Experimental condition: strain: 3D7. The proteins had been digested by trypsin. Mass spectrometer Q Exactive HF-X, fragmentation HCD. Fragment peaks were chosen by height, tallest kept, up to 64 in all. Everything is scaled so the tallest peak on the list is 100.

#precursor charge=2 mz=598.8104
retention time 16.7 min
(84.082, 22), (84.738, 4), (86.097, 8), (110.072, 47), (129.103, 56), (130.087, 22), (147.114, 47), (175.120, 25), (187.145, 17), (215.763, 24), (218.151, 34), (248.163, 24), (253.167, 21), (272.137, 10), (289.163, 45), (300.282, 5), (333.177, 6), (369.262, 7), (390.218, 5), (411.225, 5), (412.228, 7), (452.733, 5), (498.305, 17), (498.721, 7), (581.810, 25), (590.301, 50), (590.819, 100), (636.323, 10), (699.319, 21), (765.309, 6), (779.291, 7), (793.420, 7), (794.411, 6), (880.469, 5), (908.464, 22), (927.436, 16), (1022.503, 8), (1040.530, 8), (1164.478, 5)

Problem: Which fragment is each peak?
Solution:
| m/z | ion |
|---|---|
| 175.12 | y1 +R |
| 289.16 | y2 +N |
| 699.32 | y6 |
| 927.44 | y8 +VE |
| 369.26 | b3 +LRV |
| 498.31 | b4 +E |
| 390.22 | b7^2 +HSG |
| 908.46 | b8 +E |
| 1022.50 | b9 +N |
| 272.14 | y2-NH3 |
| 253.17 | b2-NH3 |
| 880.47 | a8 |
| 590.30 | precursor-NH3^2 |
| 86.10 | Imm-L/I |
| 110.07 | Imm-H |

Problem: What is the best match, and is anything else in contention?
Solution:
#1 LRVEHSGENR [confident, 99%]

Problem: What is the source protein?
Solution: Serine/arginine-rich splicing factor 4 (PF3D7_1022400, Q8IJI0), residues 81 to 90.